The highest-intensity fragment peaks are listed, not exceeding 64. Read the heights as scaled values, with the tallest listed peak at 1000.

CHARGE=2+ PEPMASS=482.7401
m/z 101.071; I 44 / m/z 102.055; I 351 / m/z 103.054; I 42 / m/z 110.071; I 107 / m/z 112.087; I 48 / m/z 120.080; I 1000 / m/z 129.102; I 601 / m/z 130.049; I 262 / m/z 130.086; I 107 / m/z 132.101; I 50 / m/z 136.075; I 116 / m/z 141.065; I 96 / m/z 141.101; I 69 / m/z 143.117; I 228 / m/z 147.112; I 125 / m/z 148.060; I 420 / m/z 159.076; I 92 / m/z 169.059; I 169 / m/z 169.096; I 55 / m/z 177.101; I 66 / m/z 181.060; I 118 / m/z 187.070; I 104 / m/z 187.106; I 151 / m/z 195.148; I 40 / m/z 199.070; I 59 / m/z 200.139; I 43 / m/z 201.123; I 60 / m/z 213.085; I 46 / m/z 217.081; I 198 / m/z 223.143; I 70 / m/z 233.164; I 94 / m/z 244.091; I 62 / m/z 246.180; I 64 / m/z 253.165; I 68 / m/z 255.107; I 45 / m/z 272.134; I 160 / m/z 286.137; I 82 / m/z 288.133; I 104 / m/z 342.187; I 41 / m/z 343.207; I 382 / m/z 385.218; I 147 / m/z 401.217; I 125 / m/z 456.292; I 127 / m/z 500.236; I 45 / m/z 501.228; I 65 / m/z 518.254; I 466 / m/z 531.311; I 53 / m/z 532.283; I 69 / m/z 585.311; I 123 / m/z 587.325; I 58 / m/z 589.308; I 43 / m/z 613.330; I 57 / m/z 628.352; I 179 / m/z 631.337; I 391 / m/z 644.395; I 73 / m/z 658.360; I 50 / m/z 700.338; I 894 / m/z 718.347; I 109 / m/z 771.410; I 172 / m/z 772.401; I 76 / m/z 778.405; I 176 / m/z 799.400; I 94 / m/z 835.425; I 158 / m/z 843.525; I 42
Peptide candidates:
- EGFIRDVE (confidence 99%)
Mods: none
Calculated monoisotopic mass: 963.4662 Da
Precursor error: -0.5 ppm
Share of listed intensity explained: 54%
Bond coverage: 6 of 7
From protein: Small ribosomal subunit protein uS8 (rpsH, P12879)
Position in protein: 43-50
Species: Bacillus subtilis
Measured neutral mass: 963.466 Da
Peak labels: {"a1+": 102.055, "R-NH3 immonium": 112.087, "F immonium": 120.080, "y1-H2O+": 130.049, "y1+": 148.060, "a2+": 159.076, "b2-H2O+": 169.059, "b2+": 187.070, "int(RD)": 272.134, "int(IRD)": 385.218, "y4-NH3+": 501.228, "y4+": 518.254, "int(FIRD)": 532.283, "b5-H2O+": 585.311, "y5-H2O+": 613.330, "y5+": 631.337, "b6-H2O+": 700.338, "b6+": 718.347, "y6+": 778.405, "b7-H2O+": 799.400, "y7+": 835.425}

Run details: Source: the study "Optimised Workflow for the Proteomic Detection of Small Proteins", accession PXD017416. This one is from Bacillus subtilis subsp. subtilis str. 168. Experimental condition: strain: 168 trp+; material: cells (intracellular proteins); extract: Lys-C digest; method: Q Exactive, HCD. Fragmentation was carried out by HCD.